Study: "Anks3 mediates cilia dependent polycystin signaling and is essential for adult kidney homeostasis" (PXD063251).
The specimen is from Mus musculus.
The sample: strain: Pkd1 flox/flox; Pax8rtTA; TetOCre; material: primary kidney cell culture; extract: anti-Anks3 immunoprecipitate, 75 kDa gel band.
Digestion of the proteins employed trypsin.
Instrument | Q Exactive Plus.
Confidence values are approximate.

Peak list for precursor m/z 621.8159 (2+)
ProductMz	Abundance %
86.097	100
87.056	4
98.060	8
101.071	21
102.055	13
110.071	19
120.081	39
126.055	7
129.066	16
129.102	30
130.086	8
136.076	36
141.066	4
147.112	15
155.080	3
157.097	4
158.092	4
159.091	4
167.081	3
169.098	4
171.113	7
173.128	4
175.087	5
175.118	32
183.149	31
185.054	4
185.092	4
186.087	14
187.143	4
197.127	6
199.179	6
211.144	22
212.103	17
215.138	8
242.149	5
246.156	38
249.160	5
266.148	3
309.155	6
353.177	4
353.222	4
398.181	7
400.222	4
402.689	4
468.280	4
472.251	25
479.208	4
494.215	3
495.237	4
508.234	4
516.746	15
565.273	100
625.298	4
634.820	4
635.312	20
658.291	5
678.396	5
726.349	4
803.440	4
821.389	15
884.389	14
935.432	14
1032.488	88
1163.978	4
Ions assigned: L/I immonium at 86.10, N immonium at 87.06, E immonium at 102.06, Y immonium at 136.08, y1-NH3 at 158.09, W immonium at 159.09, y1 at 175.12, a2 at 183.15, b2 at 211.14, internal PN at 212.10, y2 at 246.16, y5-H2O 2+ at 309.16, internal PNW at 398.18, y6-NH3 2+ at 402.69, y4 at 472.25, internal PPNW at 495.24, y8-NH3 2+ at 508.23, y8 2+ at 516.75, y9 2+ at 565.27, y5 at 635.31, y6 at 821.39, y7 at 935.43, y8 at 1032.49
Peptide: IPPNWYPEAR
Reliability: 99%
Calculated monoisotopic mass: 1241.6193 Da
Precursor error: -1.7 ppm
Explained intensity: 65%
Bonds covered: 8 of 9
Species: Mus musculus
Observed mass: 1241.617 Da
Stretches of unproven order: P7-E8